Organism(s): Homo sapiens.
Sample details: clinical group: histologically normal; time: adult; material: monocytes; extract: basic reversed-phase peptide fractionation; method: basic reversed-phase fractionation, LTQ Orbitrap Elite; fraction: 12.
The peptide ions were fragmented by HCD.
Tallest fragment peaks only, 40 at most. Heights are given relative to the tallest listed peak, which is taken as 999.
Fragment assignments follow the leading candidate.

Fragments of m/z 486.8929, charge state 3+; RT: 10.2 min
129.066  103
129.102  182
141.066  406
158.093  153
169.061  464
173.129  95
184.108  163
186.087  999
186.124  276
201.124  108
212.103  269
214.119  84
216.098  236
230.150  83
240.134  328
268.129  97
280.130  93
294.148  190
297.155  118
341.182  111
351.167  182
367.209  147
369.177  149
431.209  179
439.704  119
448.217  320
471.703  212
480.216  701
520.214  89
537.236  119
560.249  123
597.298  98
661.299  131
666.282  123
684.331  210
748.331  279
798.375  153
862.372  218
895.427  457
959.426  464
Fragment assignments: 294.148: y2 +M(+15.99)K; 431.209: y3 +H; 560.249: y4 +E; 661.299: y5 +T; 748.331: y6 +S; 862.372: y7 +N; 959.426: y8 +P; 480.216: y8 2+; 537.236: y9 2+ +N; 186.087: b2 +AN; 597.298: b6; 798.375: b8 +NS; 129.102: y1-H2O; 230.150: y2-CH4SO; 367.209: y3-CH4SO; 684.331: y6-CH4SO; 895.427: y8-CH4SO; 448.217: y8-CH4SO 2+; 471.703: y8-NH3 2+; 169.061: b2-NH3; 268.129: b3-NH3; 369.177: b4-NH3; 158.093: a2; 173.129: internal VT-CO; 184.108: internal NP-CO; 186.124: internal NV-CO; 201.124: internal VT; 212.103: internal NP; 214.119: internal NV; 216.098: internal TN; 666.282: internal PNSTEH
Call: ANVTNPNSTEHM(+15.99)K
Confidence: 0.99
Mods: oxidation on M12
Theoretical neutral mass: 1457.6569 Da
Backbone bonds with an ion: 9 of 12
Protein: Importin subunit beta-1 (KPNB1, Q14974)
Taxon: Homo sapiens
Neutral mass: 1457.657 Da
Order not fixed by the main ion series: A1-N2, V3-T4, M12-K13